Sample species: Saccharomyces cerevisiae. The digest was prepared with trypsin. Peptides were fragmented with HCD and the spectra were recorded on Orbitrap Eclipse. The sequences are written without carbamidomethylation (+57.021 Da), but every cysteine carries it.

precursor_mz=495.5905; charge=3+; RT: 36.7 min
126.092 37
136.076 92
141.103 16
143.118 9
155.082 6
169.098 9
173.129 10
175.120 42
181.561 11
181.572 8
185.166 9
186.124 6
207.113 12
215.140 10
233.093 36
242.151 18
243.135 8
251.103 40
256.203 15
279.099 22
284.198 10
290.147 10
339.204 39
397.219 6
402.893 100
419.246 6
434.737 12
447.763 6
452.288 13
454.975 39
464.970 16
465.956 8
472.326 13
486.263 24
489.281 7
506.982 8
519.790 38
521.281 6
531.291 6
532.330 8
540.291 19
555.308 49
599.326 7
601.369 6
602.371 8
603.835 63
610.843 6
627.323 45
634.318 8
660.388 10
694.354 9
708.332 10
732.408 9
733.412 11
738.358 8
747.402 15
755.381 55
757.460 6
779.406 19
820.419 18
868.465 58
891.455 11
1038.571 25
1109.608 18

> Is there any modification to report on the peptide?
Modified: yes (acetylation on K5).

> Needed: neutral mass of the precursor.
Neutral mass = 3 × (m/z − 1.00728) = 1483.750 Da.

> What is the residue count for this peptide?
It contains 12 residues.

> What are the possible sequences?
YDPAK(+42.01)LQSHLDR (0.99)

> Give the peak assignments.
m/z 126.092: imm. K(ac)-NH3
m/z 136.076: imm. Y
m/z 141.103: internal PA-CO
m/z 143.118: imm. K(ac)
m/z 169.098: internal PA
m/z 175.120: y(1)
m/z 242.151: internal AK(+42.01)
m/z 251.103: a(2)
m/z 256.203: internal K(+42.01)L-CO
m/z 279.099: b(2)
m/z 284.198: internal K(+42.01)L
m/z 290.147: y(2)
m/z 339.204: internal PAK(+42.01)
m/z 402.893: y(10)³⁺
m/z 434.737: y(7)²⁺
m/z 452.288: internal PAK(+42.01)L
m/z 519.790: y(8)²⁺
m/z 540.291: y(4)
m/z 555.308: y(9)²⁺
m/z 603.835: y(10)²⁺
m/z 627.323: y(5)
m/z 738.358: y(6)-NH3
m/z 755.381: y(6)
m/z 868.465: y(7)
m/z 1038.571: y(8)
m/z 1109.608: y(9)